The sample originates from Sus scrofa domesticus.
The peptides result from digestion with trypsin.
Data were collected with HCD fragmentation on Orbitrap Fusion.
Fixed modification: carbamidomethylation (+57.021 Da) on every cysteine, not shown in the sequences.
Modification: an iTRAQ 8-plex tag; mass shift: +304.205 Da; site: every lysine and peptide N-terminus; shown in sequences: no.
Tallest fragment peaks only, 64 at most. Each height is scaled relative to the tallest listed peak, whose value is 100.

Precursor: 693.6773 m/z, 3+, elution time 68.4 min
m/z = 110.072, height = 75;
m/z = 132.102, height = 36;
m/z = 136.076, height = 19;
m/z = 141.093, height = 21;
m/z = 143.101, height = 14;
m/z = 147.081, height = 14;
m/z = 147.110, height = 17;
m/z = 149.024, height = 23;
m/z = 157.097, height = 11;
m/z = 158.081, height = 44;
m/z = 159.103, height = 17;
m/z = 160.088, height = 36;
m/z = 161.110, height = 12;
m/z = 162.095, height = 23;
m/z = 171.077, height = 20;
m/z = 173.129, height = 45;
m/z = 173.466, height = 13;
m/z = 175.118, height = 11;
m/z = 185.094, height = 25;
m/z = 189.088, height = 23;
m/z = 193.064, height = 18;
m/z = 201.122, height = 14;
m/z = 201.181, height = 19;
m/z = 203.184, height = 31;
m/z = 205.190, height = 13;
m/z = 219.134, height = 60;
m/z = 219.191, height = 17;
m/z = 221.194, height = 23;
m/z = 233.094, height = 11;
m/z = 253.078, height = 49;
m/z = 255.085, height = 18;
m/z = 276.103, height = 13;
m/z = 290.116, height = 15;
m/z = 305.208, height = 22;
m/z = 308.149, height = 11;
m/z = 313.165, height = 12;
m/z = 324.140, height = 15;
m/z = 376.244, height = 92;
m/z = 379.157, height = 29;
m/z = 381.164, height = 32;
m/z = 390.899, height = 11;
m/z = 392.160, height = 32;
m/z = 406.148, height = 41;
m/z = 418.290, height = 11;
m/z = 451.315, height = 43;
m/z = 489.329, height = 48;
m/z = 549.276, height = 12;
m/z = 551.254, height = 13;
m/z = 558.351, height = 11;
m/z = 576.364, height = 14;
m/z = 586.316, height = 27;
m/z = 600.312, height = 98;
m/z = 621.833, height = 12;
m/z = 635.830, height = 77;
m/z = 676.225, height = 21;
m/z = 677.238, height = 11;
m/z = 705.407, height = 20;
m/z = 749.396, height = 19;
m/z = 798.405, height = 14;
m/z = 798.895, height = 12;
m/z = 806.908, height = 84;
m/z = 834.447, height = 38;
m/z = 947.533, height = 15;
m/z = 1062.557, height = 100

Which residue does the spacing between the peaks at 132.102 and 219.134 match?
Gap 87.032: serine (S), residue mass 87.032.

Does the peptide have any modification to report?
Yes, namely oxidation on M13.

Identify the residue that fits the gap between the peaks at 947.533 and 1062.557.
For a gap of 115.024, the match is aspartate (D), with residue mass 115.027.

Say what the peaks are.
132.10 [y1 +I], 219.13 [y2 +S], 376.24 [b1 +A], 489.33 [b2 +I], 576.36 [b3 +S], 705.41 [b4 +E], 834.45 [b5 +E], 947.53 [b6 +L], 1062.56 [b7 +D], 600.31 [b8++ +H], 635.83 [b9++ +A], 749.40 [b11++ +LN], 806.91 [b12++ +D], 201.12 [y2-H2O], 558.35 [b3-H2O], 171.08 [internal TS-H2O], 189.09 [internal TS], 110.07 [imm H]

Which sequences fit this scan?
AISEELDHALNDM[Oxidation]TSI (0.99)

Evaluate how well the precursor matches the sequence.
m/z calculated: 693.6788. Resulting error: -2.1 ppm.

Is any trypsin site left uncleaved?
No site was missed.

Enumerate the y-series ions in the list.
y1 and y2.